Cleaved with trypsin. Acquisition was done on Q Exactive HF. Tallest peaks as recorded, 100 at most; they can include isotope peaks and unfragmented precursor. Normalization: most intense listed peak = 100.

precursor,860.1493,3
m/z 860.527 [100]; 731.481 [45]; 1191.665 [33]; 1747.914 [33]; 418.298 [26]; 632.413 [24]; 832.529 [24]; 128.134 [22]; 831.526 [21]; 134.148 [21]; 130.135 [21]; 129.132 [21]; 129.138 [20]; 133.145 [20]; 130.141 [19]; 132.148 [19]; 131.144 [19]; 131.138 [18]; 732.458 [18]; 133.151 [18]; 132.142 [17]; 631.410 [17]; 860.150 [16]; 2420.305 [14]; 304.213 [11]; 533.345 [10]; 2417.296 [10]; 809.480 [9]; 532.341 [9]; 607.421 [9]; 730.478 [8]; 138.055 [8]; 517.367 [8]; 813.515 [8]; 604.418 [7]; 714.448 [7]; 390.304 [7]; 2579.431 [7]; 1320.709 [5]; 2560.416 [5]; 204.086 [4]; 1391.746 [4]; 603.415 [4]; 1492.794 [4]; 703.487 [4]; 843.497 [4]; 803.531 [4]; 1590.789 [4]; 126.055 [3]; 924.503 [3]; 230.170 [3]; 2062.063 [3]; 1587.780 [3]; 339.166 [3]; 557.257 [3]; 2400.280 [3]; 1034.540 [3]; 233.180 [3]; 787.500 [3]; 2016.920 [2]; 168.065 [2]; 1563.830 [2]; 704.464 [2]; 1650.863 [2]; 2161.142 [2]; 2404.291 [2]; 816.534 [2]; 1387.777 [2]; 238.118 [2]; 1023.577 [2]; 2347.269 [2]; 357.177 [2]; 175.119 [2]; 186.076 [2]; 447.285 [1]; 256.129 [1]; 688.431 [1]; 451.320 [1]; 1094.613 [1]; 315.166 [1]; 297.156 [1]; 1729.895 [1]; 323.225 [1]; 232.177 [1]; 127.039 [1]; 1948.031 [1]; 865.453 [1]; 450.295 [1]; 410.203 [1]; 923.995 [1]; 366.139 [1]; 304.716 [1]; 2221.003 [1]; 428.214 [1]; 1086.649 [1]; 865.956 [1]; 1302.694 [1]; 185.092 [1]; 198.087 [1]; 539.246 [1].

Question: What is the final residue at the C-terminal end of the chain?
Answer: R, arginine.

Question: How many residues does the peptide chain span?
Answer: It has 19 residues.

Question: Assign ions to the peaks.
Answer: [(1191.67, "y8"), (1747.91, "y14"), (418.30, "b1"), (128.13, "reporter ion"), (831.53, "b5"), (134.15, "reporter ion"), (130.14, "reporter ion"), (129.13, "reporter ion"), (129.14, "reporter ion"), (133.15, "reporter ion"), (130.14, "reporter ion"), (132.15, "reporter ion"), (131.14, "reporter ion"), (131.14, "reporter ion"), (732.46, "b4"), (133.15, "reporter ion"), (132.14, "reporter ion"), (631.41, "b3"), (860.15, "parent(3+)"), (304.21, "y2(2+)"), (809.48, "y4"), (607.42, "y2"), (517.37, "b2"), (813.52, "b5-H2O"), (714.45, "b4-H2O"), (390.30, "a1"), (1320.71, "y9"), (1391.75, "y10"), (603.42, "a3"), (1492.79, "y11"), (803.53, "a5"), (924.50, "y5"), (2062.06, "y17"), (557.26, "internal-PSATAE"), (1563.83, "y12"), (704.46, "a4"), (1650.86, "y13"), (2161.14, "y18"), (1387.78, "b11"), (238.12, "internal-PSA-H2O"), (1023.58, "y6"), (357.18, "internal-PSAT"), (175.12, "y1"), (256.13, "internal-PSA"), (1094.61, "y7"), (315.17, "internal-VNT"), (297.16, "internal-VNT-H2O"), (1729.90, "y14-H2O"), (1948.03, "y16"), (865.45, "y14-H2O(2+)"), (924.00, "y15(2+)"), (304.72, "y2(2+) iso1"), (428.21, "internal-PSATA"), (1086.65, "b8"), (865.96, "y14-H2O(2+) iso1"), (1302.69, "y9-H2O"), (185.09, "internal-PS")]

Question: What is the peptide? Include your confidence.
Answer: [TMTpro]-LVNTVPSATAEPAVDSDK[TMTpro]R
Certainty: 99%

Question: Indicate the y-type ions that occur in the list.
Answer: y1, y2, y4, y5, y6, y7, y8, y9, y10, y11, y12, y13, y14, y15, y16, y17 and y18.

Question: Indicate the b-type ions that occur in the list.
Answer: b1, b2, b3, b4, b5, b8 and b11.